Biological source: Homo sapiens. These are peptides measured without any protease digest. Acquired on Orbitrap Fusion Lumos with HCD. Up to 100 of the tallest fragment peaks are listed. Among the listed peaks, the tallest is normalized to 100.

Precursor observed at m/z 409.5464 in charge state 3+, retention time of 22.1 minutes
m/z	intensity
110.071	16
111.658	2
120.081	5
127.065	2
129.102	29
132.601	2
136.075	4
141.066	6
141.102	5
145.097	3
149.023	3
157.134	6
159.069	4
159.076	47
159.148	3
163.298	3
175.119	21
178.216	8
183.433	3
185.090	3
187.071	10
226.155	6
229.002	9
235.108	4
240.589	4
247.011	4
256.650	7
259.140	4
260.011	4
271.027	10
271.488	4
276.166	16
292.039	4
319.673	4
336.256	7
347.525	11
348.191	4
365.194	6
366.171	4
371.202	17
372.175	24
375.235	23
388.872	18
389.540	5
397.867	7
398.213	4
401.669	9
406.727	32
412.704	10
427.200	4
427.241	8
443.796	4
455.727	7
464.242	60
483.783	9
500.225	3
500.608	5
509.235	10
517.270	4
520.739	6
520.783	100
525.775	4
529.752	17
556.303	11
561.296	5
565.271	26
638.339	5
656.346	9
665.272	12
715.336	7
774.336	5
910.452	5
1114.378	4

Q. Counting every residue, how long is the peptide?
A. It contains 11 residues.

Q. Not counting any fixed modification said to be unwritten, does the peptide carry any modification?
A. No, there is none to report.

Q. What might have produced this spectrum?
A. DAIDRSGHVTR (near certain)

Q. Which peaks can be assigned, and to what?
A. 175.119 = y1; 276.166 = y2; 375.235 = y3; 256.650 = y4 2+; 656.346 = y6; 406.727 = y7 2+; 464.242 = y8 2+; 520.783 = y9 2+; 347.525 = y9 3+; 556.303 = y10 2+; 371.202 = y10 3+; 187.071 = b2; 715.336 = b7; 259.140 = y2-NH3; 638.339 = y6-H2O; 319.673 = y6-H2O 2+; 398.213 = y7-NH3 2+; 910.452 = y8-NH3; 455.727 = y8-NH3 2+; 159.076 = a2; 110.071 = imm H